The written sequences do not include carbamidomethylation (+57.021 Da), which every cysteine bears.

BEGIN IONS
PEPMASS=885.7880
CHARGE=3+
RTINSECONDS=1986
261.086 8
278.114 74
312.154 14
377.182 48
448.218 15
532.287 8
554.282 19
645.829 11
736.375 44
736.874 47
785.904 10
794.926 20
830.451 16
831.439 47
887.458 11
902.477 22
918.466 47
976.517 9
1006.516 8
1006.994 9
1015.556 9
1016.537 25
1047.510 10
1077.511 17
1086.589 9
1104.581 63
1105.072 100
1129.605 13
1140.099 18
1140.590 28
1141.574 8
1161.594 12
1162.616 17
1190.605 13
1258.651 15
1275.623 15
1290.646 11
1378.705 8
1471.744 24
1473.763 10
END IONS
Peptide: YNVAPVSSPIEVQYAIAPGTAMVQK with a sodium ion in place of a proton (+21.982 Da) (unlocalised) (low)
Fragment annotation: 278.114: b2, 1104.581: y21 2+, 377.182: b3, 831.439: y8, 902.477: y9, 1140.099: y22 2+, 448.218: b4, 1047.510: y20-NH3 2+, 1086.589: y11, 1015.556: y10, 1006.516: y19 2+, 261.086: b2-NH3

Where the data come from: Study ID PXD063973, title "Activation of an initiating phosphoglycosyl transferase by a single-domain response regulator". Biological source: Myxococcus xanthus DK 1622. Experimental condition: strain: DK1622 background; material: cells. Digestion enzyme: trypsin. Acquired on Orbitrap Exploris 480 with HCD.